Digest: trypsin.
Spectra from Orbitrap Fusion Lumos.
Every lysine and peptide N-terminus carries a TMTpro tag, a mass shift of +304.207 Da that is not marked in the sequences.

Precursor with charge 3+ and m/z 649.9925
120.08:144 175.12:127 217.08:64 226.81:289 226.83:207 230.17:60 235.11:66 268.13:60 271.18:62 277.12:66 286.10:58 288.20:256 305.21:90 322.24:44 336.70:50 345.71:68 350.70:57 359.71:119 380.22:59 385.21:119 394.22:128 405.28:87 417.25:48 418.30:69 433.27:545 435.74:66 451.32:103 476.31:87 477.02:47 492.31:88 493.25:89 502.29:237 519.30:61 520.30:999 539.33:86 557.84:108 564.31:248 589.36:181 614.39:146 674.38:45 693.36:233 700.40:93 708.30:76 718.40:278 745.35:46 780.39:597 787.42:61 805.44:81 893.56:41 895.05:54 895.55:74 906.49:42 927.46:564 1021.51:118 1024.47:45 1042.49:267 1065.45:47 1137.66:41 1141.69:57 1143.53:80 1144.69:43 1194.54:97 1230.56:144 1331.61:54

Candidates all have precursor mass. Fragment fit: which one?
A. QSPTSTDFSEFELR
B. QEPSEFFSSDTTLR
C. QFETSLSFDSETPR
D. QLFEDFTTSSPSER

A, QSPTSTDFSEFELR.

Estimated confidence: 99%
Matched peaks:
120.08  imm F
175.12  y1
217.08  int(TD)
235.11  int(FS)
271.18  y2-17
277.12  int(EF)
288.20  y2
305.21  tag ion
405.28  a1
417.25  y3
433.27  b1
492.31  a2
502.29  b2-18
520.30  b2
564.31  y4
589.36  a3
693.36  y5
700.40  b4-18
718.40  b4
780.39  y6
787.42  b5-18
805.44  b5
927.46  y7
1021.51  b7
1024.47  y8-18
1042.49  y8
1143.53  y9
1230.56  y10
1331.61  y11